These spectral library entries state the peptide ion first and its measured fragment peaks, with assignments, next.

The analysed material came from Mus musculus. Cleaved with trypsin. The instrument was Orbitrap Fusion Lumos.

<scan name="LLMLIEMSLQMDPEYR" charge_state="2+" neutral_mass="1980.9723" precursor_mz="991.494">
<mz_array>100.775 104.053 110.072 126.128 127.125 129.139 131.096 133.906 134.149 136.077 173.167 175.120 199.182 217.138 227.104 227.176 243.135 245.132 278.153 295.239 304.440 313.195 321.158 338.183 340.260 356.220 358.218 374.177 443.305 471.306 487.261 547.256 564.280 810.361 939.401 1139.532 1269.585 1270.573 1398.588 1399.616 1512.704</mz_array>
<intensity_array>2.9 9.7 3.8 11.5 8.3 9.5 2.3 3.1 6.5 3.2 2.9 17.7 31.4 16.2 6.0 63.2 4.5 18.6 3.4 4.1 3.2 10.2 5.2 30.6 3.7 8.3 26.2 3.4 3.5 5.4 3.9 12.4 100.0 5.2 3.9 9.1 3.7 7.6 6.5 13.7 6.6</intensity_array>
<ion>"" "immonium M" "" "" "" "" "" "" "" "immonium Y" "" "y1" "a2" "LM-CO internal" "PE internal" "b2" "IE internal" "LM internal" "" "" "" "" "y2-NH3" "y2" "" "LIE internal" "b3" "IEM internal" "a4" "b4" "MLIE internal" "y4-NH3" "y4" "" "" "" "" "" "" "" ""</ion>
</scan>
Conf.: 99%

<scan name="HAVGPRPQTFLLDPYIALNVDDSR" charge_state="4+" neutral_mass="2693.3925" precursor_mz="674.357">
<mz_array>110.072 115.939 120.082 120.245 126.128 127.125 128.128 129.132 129.138 134.149 136.076 157.133 175.120 181.110 209.105 233.130 262.152 305.219 377.180 402.154 451.323 472.764 492.210 501.222 518.325 522.360 537.286 546.294 561.372 602.834 607.415 631.404 635.436 659.379 705.320 716.890 818.405 819.392 889.448 968.120 1002.539 1125.629 1224.678 1295.707 1432.746 1644.062 1659.187</mz_array>
<intensity_array>96.0 10.3 35.4 11.5 99.4 66.4 68.1 75.0 85.6 80.2 55.9 12.5 14.6 20.2 50.6 32.8 100.0 20.4 20.5 24.3 42.8 14.9 11.6 15.1 20.0 13.6 20.0 55.3 14.9 33.3 14.9 22.2 15.1 23.9 35.1 98.2 32.3 13.0 44.1 14.5 17.7 17.2 32.1 16.1 26.6 14.1 13.7</intensity_array>
<ion>"immonium H" "" "immonium F" "" "" "" "" "" "" "" "immonium Y" "" "y1" "a2" "b2" "" "y2" "" "y3" "" "" "b9 2+" "y4" "" "" "" "b10-H2O 2+" "b10 2+" "" "b11 2+" "" "" "" "b12 2+" "y6" "b13 2+" "y7" "" "y8" "" "y9" "" "" "" "" "" ""</ion>
</scan>
Conf.: 99%